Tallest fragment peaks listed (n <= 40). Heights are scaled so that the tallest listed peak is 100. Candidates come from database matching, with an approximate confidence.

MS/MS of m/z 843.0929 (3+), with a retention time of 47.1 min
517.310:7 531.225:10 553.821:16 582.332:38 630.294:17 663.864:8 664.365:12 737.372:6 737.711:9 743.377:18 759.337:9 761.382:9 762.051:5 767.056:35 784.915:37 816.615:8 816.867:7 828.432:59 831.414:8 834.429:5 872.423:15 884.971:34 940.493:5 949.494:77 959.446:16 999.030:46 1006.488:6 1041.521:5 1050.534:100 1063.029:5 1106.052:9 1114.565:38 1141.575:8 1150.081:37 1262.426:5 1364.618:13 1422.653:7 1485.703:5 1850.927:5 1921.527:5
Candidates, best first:
#1 DLAQCVEISNQYGPEHLIIQTR - 99%
PTMs: none
Elemental formula: C109H175N31O36S
Theoretical neutral mass: 2526.2537 Da
Mass error: +1.3 ppm
Explained intensity: 88%
Bond coverage: 12 of 21
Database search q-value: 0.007
Source protein: Histidinol dehydrogenase (hisD, Q8X8T3)
Taxon: Escherichia coli
Identified fragments: y4 517.310 | y9++ 553.821 | y10++ 582.332 | y11++ 663.864 | y13++ 784.915 | y14++ 828.432 | y15++ 884.971 | y16++ 949.494 | y17++ 999.030 | y18++ 1050.534 | y19++ 1114.565 | y19+++ 743.377 | y20++ 1150.081 | y20+++ 767.056 | b5 531.225 | b6 630.294 | b7 759.337 | b8 872.423 | b9 959.446 | b12 1364.618 | y16-H2O++ 940.493 | y18-H2O++ 1041.521 | y19-NH3++ 1106.052 | y20-NH3++ 1141.575 | y11++ 13C 664.365

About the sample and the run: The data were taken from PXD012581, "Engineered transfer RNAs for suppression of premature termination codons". The study's record names Escherichia coli and Homo sapiens. The sample: strain: HEK293; material: affinity-purified histidinol dehydrogenase protein (gel band). Digest: trypsin. Instrument | Orbitrap Fusion Lumos.